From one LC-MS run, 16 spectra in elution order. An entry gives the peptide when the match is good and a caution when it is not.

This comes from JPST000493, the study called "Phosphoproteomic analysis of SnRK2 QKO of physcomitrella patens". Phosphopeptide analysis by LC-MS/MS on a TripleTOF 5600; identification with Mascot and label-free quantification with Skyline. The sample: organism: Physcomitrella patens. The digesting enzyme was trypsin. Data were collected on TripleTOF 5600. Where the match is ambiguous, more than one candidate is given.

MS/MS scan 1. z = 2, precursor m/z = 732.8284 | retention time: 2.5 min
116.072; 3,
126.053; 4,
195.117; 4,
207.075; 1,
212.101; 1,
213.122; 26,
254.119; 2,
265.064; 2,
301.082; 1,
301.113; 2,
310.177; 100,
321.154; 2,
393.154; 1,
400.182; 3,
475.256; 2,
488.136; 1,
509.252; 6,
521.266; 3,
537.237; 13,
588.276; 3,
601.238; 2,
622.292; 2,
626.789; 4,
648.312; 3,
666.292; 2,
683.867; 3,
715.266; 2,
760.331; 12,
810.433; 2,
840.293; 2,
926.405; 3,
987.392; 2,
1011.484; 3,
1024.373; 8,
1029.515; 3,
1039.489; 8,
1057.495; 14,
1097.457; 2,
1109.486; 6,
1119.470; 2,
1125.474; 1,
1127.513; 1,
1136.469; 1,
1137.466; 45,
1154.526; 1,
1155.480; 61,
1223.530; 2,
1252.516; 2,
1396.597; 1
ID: not identified

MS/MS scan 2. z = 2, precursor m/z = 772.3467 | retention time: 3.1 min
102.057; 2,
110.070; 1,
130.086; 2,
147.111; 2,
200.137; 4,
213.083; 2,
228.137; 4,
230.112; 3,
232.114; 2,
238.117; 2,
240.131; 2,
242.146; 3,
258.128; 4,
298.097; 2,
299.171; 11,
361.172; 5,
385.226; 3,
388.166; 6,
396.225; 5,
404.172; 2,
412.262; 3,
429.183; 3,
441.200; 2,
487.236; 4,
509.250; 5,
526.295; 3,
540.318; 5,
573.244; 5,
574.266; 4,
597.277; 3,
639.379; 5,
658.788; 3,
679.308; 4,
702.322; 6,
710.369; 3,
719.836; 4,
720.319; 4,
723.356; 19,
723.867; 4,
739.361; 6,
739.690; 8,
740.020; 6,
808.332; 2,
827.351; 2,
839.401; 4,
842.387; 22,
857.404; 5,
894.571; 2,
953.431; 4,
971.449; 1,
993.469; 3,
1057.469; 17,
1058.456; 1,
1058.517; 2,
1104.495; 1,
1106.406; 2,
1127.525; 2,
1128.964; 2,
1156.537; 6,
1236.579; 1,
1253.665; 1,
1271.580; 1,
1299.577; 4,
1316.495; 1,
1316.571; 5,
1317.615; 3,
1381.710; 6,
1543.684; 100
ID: NIC[Carbamidomethyl]VSQPTASIC[Carbamidomethyl]HG (confidence 0.55)
Fragment matches:
imm. H 110.07
a2 200.14
b2 228.14
b3 388.17
b4 487.24
y5 573.24
b5 574.27
y12^2+ 658.79
b6 702.32
y8 842.39
y9-NH3 953.43
b9 971.45
y10 1057.47
y11 1156.54
y12 1316.57

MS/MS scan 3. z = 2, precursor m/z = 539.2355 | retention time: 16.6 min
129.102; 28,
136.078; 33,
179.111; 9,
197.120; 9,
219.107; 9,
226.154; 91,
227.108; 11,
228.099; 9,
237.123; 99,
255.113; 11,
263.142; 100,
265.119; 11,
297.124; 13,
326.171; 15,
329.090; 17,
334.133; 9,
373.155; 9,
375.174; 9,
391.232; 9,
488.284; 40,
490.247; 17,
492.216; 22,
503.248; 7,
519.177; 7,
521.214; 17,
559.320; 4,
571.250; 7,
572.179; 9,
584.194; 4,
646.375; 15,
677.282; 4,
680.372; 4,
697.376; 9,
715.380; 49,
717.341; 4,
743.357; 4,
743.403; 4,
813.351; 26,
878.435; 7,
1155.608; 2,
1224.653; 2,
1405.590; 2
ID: TYS[Phospho]SAPKPF (confidence 0.80); alternatively TYSS[Phospho]APKPF (confidence 0.15)
Fragment matches, taking the likeliest candidate:
imm. Y 136.08
int(PK) 226.15
a2 237.12
y2 263.14
b2 265.12
b3-H3PO4 334.13
y3 391.23
y4 488.28
prec-H3PO4^2+ 490.25
y5 559.32
b5-H2O 572.18
y7-H3PO4 715.38
y7 813.35
y8-H3PO4 878.44

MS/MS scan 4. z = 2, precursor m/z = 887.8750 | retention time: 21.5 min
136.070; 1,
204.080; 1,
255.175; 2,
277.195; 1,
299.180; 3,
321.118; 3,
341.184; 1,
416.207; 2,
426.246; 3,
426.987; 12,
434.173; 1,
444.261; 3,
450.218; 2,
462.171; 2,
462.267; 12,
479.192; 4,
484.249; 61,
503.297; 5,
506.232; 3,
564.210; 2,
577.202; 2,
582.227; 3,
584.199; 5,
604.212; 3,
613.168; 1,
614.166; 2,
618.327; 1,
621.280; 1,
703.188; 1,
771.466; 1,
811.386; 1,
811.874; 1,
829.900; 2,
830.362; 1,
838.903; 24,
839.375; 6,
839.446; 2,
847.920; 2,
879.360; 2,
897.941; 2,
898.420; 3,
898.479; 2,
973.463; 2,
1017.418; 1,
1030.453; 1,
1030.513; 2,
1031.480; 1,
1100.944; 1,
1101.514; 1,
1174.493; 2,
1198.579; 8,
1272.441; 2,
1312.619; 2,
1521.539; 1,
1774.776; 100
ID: S[Phospho]ASHNPAGPEEDWGIK (confidence 0.75); alternatively SAS[Phospho]HNPAGPEEDWGIK (confidence 0.15)
Fragment matches, taking the likeliest candidate:
b5-H3PO4 479.19
y4 503.30
y5 618.33
prec-H3PO4^2+ 838.90
prec-NH3^2+ 879.36
y8 973.46
y10 1101.51
b12-H3PO4 1174.49
y11 1198.58
b12 1272.44
y12 1312.62

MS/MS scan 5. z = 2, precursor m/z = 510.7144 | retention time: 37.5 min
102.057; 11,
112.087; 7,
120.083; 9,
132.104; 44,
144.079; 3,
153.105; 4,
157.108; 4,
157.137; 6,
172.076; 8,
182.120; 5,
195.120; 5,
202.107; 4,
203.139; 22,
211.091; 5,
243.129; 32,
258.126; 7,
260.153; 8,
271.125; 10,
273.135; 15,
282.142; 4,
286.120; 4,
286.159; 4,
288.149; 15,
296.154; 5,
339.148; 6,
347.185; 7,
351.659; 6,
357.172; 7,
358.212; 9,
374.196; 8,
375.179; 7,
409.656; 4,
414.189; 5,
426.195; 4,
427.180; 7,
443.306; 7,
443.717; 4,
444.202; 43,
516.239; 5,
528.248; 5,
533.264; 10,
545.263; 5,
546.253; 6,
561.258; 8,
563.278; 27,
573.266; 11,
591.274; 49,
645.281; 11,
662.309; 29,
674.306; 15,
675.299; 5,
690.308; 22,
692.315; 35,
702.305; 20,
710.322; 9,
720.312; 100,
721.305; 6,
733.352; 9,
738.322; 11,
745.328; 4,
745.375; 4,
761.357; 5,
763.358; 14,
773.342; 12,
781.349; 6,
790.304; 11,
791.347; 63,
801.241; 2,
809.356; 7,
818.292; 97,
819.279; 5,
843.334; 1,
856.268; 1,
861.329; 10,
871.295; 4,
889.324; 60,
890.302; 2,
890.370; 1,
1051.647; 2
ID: RMSS[Phospho]FEAL (confidence 0.90); alternatively RMS[Phospho]SFEAL (confidence 0.05)
Formula: C40H66N11O16PS
Backbone bonds with an ion: 4 of 7
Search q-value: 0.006
Fragment matches, taking the likeliest candidate:
imm. R-NH3 112.09
imm. F 120.08
y1 132.10
y2 203.14
a2 260.15
b2-NH3 271.13
b2 288.15
a3 347.19
b3-H2O 357.17
b3 375.18
b6^2+ 409.66
b4-H3PO4 444.20
b5-H3PO4 591.27
b6-H3PO4 720.31
b7-H3PO4 791.35
b6 818.29
a7 861.33
b7 889.32

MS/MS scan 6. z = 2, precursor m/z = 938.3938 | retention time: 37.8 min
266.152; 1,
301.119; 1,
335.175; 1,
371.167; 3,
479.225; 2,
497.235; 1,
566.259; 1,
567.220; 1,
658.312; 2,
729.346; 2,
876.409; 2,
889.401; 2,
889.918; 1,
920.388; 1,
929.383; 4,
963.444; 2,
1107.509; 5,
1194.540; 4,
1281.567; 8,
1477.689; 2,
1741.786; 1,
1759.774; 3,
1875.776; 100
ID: SGSS[Phospho]PVSSGSSFASSLGSAH (confidence 0.55); alternatively S[Phospho]GSSPVSSGSSFASSLGSAH (confidence 0.20); alternatively SGS[Phospho]SPVSSGSSFASSLGSAH (confidence 0.15)
Fragment matches, taking the likeliest candidate:
b4-H3PO4 301.12
y4 371.17
b6-H3PO4 497.24
y7 658.31
y8 729.35
y9 876.41
prec-H3PO4^2+ 889.40
prec-H2O^2+ 929.38
y10 963.44
y12 1107.51
y13 1194.54
y14 1281.57
y16 1477.69
prec 1875.78

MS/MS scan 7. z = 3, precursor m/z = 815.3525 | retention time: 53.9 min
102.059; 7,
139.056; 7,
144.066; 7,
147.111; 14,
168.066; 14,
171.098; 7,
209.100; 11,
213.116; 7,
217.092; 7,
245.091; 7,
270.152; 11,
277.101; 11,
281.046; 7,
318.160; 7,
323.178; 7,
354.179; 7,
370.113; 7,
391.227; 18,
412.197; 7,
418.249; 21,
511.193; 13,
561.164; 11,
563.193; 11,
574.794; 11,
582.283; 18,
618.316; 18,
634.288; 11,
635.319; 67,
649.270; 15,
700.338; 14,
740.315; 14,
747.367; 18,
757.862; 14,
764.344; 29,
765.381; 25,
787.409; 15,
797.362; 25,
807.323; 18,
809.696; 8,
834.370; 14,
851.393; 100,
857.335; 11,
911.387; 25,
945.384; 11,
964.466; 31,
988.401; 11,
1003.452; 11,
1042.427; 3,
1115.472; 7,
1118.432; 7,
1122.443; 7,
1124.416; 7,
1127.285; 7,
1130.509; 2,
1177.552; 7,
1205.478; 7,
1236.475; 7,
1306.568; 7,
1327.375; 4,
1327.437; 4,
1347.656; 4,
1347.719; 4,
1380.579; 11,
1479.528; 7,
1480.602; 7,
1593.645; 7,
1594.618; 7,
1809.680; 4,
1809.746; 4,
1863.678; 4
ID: GITS[Phospho]PPTEDSGGGGGELSEPM[Oxidation]PFK selected as M+1 (confidence 0.70); alternatively GIT[Phospho]SPPTEDSGGGGGELSEPM[Oxidation]PFK selected as M+1 (confidence 0.10)
Fragment matches, taking the likeliest candidate:
y1 147.11
y5^2+ 318.16
y3 391.23
y5 635.32
y6 764.34
b8-H3PO4 765.38
y7-NH3 834.37
y7 851.39
y8 964.47
b11 1122.44
b13 1236.48
b16 1479.53

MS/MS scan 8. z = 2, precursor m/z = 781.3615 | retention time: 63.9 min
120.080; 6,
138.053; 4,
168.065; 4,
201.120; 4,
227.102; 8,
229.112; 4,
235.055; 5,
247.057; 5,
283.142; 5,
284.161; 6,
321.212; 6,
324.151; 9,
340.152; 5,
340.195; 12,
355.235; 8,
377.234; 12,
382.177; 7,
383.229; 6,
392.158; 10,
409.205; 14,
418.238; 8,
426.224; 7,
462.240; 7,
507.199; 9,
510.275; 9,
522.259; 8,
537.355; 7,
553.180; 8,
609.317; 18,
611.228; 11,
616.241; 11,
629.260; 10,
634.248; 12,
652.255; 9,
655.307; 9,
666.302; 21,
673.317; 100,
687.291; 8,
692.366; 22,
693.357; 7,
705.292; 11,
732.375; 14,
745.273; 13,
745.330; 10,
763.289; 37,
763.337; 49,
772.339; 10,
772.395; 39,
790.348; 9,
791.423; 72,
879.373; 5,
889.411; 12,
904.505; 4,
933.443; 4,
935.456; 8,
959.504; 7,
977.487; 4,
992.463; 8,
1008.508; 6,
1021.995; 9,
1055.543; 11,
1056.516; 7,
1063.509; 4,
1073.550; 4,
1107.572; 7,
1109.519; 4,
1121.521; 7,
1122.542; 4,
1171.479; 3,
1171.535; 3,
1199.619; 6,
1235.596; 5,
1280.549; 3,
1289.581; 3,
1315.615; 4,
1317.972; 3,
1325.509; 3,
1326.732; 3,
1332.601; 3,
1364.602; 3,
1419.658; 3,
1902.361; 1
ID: S[Phospho]LPEPSVVPANGSLD (confidence 0.75); alternatively SLPEPS[Phospho]VVPANGSLD (confidence 0.05)
Fragment matches, taking the likeliest candidate:
int(PAN) 283.14
int(PSV) 284.16
int(PSVV) 383.23
b4-H3PO4 409.21
y7-H2O 655.31
y7 673.32
b7-H3PO4 692.37
prec-H3PO4^2+ 732.38
b7-H2O 772.34
y8 772.40
b7 790.35
b8-H3PO4 791.42
b8 889.41
b10-H3PO4 959.50
y11 1055.54
b11-H3PO4 1073.55
b11 1171.54
b13 1315.62

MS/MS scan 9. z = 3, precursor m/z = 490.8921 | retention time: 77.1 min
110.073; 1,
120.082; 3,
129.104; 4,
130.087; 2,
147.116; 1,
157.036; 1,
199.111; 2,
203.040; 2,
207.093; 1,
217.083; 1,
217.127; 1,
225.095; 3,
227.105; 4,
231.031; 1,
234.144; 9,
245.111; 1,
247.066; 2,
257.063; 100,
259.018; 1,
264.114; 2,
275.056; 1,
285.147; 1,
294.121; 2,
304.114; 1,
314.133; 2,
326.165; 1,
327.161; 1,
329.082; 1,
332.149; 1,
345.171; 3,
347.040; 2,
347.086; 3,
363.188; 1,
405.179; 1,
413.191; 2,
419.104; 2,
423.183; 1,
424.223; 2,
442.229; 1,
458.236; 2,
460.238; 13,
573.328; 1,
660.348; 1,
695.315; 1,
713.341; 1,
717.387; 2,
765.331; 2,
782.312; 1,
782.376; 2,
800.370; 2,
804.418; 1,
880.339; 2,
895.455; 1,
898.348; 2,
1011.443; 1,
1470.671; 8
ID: KS[Phospho]HSFSGSIPESK (confidence 0.60); alternatively KSHS[Phospho]FSGSIPESK (confidence 0.40)
Fragment matches, taking the likeliest candidate:
imm. H 110.07
imm. F 120.08
y1-H2O 129.10
y1-NH3 130.09
b3^2+ 217.08
y2 234.14
b5-H3PO4^2+ 285.15
int(PES) 314.13
y3-H2O 345.17
y3 363.19
y4-H2O 442.23
prec-H3PO4^3+ 458.24
y4 460.24
y5 573.33
y6 660.35
b7-H3PO4 713.34
y7 717.39
b8-H3PO4 800.37
y8 804.42
b8-H2O 880.34
b8 898.35
b9 1011.44
prec 1470.67

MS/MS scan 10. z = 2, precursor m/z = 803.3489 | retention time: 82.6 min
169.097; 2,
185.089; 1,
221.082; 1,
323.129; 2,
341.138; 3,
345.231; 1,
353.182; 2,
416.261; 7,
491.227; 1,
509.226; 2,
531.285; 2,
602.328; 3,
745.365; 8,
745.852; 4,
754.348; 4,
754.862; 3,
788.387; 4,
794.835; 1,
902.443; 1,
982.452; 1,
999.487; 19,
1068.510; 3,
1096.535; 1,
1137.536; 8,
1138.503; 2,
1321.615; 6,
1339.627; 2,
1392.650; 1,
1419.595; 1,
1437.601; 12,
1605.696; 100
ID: PAPSSS[Phospho]PNGEADAAVR (confidence 0.90); alternatively PAPSS[Phospho]SPNGEADAAVR (confidence 0.10)
Formula: C62H101N20O28P
Backbone bonds with an ion: 9 of 15
Fragment matches, taking the likeliest candidate:
b2 169.10
y3 345.23
b4 353.18
y4 416.26
y5 531.29
y6 602.33
y8 788.39
prec-NH3^2+ 794.84
y9 902.44
y10-NH3 982.45
y10 999.49
y11-H3PO4 1068.51
y14-H3PO4 1339.63
y14-H2O 1419.60
y14 1437.60
prec 1605.70

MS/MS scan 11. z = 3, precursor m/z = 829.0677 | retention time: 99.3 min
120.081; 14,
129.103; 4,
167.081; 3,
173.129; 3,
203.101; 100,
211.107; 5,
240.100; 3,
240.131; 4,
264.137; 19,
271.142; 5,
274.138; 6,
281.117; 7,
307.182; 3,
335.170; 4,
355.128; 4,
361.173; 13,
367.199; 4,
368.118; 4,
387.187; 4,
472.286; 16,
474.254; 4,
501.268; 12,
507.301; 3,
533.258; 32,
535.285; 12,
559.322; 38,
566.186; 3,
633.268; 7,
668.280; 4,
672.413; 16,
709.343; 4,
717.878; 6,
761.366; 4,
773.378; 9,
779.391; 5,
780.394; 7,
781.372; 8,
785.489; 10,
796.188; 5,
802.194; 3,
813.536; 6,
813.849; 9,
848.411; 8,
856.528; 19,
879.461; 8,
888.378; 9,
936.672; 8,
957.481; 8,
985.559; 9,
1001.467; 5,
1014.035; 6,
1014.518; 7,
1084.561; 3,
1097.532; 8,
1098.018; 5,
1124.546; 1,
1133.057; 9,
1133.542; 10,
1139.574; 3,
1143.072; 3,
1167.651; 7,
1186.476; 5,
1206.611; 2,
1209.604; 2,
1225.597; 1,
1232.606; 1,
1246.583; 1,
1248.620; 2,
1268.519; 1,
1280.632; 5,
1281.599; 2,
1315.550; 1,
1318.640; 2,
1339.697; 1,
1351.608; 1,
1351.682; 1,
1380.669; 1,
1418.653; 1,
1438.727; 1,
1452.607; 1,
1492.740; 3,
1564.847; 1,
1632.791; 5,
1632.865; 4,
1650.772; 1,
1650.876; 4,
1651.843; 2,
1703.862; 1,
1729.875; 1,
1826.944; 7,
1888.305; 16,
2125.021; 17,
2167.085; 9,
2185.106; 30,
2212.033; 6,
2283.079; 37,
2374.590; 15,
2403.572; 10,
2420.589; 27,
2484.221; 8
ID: SLS[Phospho]PPAPDTLSSITEAHQVISAPS (confidence 0.45); alternatively S[Phospho]LSPPAPDTLSSITEAHQVISAPS (confidence 0.45)
Fragment matches, taking the likeliest candidate:
a2 173.13
y2 203.10
y3 274.14
y4 361.17
b4-H3PO4 367.20
b3 368.12
y5 474.25
b6-H3PO4 535.29
b6 633.27
b9-H3PO4 848.41
b19-H3PO4^2+ 957.48
b20-H3PO4^2+ 1014.04
b21-H2O^2+ 1097.53
b21-NH3^2+ 1098.02
b22-H2O^2+ 1133.06
b22-NH3^2+ 1133.54
y11 1139.57
y13 1339.70
b20 2125.02
b22-H3PO4 2185.11
b21 2212.03
b22 2283.08

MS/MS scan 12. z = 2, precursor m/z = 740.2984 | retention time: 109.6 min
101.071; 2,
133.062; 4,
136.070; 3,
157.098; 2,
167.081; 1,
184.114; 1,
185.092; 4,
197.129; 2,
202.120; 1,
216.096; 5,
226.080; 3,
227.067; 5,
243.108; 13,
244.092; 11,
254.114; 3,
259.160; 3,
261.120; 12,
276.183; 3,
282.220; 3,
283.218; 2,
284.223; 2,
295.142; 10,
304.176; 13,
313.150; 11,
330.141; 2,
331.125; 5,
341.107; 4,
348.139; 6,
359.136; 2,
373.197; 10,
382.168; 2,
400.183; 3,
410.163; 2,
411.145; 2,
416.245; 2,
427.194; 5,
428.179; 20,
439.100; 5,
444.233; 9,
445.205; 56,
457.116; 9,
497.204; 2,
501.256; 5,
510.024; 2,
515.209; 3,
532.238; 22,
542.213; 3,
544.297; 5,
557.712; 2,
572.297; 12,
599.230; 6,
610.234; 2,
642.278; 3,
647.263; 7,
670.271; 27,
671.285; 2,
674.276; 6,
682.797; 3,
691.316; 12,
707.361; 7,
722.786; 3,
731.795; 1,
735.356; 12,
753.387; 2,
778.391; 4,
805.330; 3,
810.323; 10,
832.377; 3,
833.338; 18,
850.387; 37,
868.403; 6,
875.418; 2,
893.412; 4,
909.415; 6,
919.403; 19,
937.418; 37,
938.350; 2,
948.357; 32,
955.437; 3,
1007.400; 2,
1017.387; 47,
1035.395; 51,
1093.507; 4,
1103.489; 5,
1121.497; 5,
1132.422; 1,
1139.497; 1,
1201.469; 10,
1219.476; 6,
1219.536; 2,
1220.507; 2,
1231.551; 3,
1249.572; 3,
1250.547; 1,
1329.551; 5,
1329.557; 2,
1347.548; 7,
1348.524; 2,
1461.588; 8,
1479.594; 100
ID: RFS[Phospho]AGAYDSPSQN (confidence 0.99)
Formula: C59H87N18O25P
Backbone bonds with an ion: 9 of 12
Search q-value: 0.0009
Fragment matches:
imm. Q 101.07
y1 133.06
int(SP-CO) 157.10
int(SP-H2O) 167.08
int(SP) 185.09
int(SQ) 216.10
y2-H2O 243.11
y2-NH3 244.09
y2 261.12
a2 276.18
int(PSQ-H2O) 295.14
b2 304.18
int(PSQ) 313.15
y3-H2O 330.14
y3-NH3 331.13
b3-H3PO4 373.20
int(SPSQ) 400.18
y4-H2O 427.19
y4-NH3 428.18
b4-H3PO4 444.23
y4 445.21
b5-H3PO4 501.26
y5-NH3 515.21
y5 532.24
b4 542.21
b10-H2O^2+ 557.71
b6-H3PO4 572.30
b5 599.23
b11^2+ 610.23
a6 642.28
y6 647.26
b6 670.27
b12^2+ 674.28
prec-H3PO4^2+ 691.32
prec-NH3^2+ 731.80
b7-H3PO4 735.36
y7 810.32
b7 833.34
b8-H3PO4 850.39
b9-H3PO4 937.42
b8 948.36
a9 1007.40
b9-H2O 1017.39
b9 1035.40
b11-H3PO4 1121.50
b11-H2O 1201.47
b11 1219.48
b12-H3PO4 1249.57
b12-H2O 1329.55
b12 1347.55
prec 1479.59

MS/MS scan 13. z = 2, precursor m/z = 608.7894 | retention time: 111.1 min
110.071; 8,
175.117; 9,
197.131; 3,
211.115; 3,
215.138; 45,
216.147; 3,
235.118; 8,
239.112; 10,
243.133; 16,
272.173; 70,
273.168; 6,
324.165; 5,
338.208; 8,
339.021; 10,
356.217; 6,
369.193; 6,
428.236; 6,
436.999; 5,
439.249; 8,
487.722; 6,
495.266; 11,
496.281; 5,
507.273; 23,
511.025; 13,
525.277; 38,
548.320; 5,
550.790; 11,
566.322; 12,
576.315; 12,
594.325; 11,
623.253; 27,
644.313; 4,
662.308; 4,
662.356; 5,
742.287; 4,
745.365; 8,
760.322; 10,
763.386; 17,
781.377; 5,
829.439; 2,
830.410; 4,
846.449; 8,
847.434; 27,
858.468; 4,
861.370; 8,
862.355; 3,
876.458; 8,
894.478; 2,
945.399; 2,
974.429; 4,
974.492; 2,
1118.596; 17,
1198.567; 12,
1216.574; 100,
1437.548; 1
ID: EIITHPSS[Phospho]PR (confidence 0.95); alternatively EIITHPS[Phospho]SPR (confidence 0.05)
Formula: C49H82N15O19P
Backbone bonds with an ion: 6 of 9
Fragment matches, taking the likeliest candidate:
imm. H 110.07
y1 175.12
a2 215.14
int(HP) 235.12
int(TH) 239.11
b2 243.13
y2 272.17
b3-H2O 338.21
b3 356.22
b4-H2O 439.25
y8^2+ 487.72
y5-H3PO4 525.28
b5-H2O 576.32
b5 594.33
y5 623.25
y6 760.32
y7-H3PO4 763.39
b8-H3PO4 847.43
y7 861.37
y8-H3PO4 876.46
b8 945.40
y8 974.43
prec 1216.57

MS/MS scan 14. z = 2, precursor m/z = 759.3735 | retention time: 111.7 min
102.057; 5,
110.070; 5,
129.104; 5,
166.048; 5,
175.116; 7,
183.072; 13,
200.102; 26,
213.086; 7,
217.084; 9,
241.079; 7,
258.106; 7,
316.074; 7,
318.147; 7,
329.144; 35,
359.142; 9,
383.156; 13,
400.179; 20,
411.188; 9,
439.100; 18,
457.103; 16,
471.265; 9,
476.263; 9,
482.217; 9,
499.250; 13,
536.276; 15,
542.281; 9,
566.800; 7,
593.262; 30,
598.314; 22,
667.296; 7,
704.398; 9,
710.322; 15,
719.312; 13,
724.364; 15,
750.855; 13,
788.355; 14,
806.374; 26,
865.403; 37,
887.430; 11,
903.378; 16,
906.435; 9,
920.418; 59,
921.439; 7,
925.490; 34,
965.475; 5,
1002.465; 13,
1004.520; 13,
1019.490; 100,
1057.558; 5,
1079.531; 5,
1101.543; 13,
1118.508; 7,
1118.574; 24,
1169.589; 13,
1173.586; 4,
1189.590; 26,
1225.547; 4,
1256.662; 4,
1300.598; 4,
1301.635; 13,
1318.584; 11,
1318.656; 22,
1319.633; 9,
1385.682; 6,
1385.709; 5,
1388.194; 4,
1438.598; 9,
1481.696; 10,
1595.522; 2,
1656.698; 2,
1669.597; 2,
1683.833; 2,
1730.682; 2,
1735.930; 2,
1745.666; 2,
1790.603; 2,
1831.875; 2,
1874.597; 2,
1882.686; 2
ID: AQEAVVNGRPFSEN (confidence 0.99)
Formula: C64H100N20O23
Backbone bonds with an ion: 10 of 13
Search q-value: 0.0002
Fragment matches:
b2 200.10
int(QE) 258.11
b3 329.14
b4-NH3 383.16
b4 400.18
b5-NH3 482.22
b5 499.25
y5 593.26
b6 598.31
prec-NH3^2+ 750.86
y7-H2O 788.36
y7 806.37
y8-NH3 903.38
y8 920.42
b9 925.49
y9-NH3 1002.47
b10-H2O 1004.52
y9 1019.49
y10-NH3 1101.54
y10 1118.57
b11 1169.59
y11 1189.59
b12 1256.66
y12-NH3 1301.64
y12 1318.66
b13 1385.68

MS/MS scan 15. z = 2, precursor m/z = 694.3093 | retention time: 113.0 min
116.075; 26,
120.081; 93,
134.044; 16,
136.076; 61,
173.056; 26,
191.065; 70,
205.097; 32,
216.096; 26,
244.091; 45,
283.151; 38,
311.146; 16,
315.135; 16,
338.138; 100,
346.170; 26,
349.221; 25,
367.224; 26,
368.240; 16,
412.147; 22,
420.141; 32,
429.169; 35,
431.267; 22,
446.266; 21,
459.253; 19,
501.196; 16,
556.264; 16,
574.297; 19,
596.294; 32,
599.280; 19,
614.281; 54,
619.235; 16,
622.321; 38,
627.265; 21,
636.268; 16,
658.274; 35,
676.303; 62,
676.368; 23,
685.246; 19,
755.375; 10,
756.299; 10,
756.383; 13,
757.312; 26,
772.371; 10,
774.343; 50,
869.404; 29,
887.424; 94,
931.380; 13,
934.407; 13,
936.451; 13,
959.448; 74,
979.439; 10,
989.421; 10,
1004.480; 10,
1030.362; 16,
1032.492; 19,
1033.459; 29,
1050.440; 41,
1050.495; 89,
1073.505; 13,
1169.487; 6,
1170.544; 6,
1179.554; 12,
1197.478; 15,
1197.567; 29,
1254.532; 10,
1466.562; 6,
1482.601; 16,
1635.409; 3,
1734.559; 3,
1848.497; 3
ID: DGAANPTFLYFGD (confidence 0.99)
Formula: C64H86N14O21
Backbone bonds with an ion: 10 of 12
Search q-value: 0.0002
Fragment matches:
imm. F 120.08
y1 134.04
imm. Y 136.08
b2 173.06
y2 191.07
int(FG) 205.10
a3 216.10
b3 244.09
b4 315.14
y3 338.14
b5-NH3 412.15
b5 429.17
y4 501.20
a7 599.28
y5 614.28
int(PTFLY) 622.32
b7 627.27
b8-NH3 757.31
b8 774.34
b9-H2O 869.40
b9 887.42
y8 959.45
b10-H2O 1032.49
b10-NH3 1033.46
b10 1050.50
y9 1073.51
b11-H2O 1179.55
b11 1197.57

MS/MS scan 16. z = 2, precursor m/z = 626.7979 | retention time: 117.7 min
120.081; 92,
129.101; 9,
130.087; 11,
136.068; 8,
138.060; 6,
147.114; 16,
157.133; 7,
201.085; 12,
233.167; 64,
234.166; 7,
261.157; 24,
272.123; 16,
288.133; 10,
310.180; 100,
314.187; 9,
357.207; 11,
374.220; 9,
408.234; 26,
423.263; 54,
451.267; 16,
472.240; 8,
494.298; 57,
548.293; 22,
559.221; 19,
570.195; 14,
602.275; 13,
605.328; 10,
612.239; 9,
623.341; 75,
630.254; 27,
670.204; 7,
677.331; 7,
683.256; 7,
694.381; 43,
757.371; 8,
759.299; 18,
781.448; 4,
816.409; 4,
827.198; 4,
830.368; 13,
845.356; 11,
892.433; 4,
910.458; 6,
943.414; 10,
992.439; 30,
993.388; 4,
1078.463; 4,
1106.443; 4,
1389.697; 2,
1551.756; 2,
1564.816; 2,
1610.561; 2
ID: FLFC[Trioxidation]AEAIYK (confidence 0.45); alternatively FLFC[Trioxidation]AEALYK (confidence 0.45)
Fragment matches, taking the likeliest candidate:
imm. F 120.08
y1-H2O 129.10
y1-NH3 130.09
y1 147.11
int(AE) 201.09
a2 233.17
b2 261.16
int(AEA) 272.12
y2 310.18
b3 408.23
y3 423.26
y4 494.30
b4 559.22
y5-H2O 605.33
b5-H2O 612.24
y5 623.34
b5 630.25
y6 694.38
b6 759.30
y7 845.36
b8 943.41
y8 992.44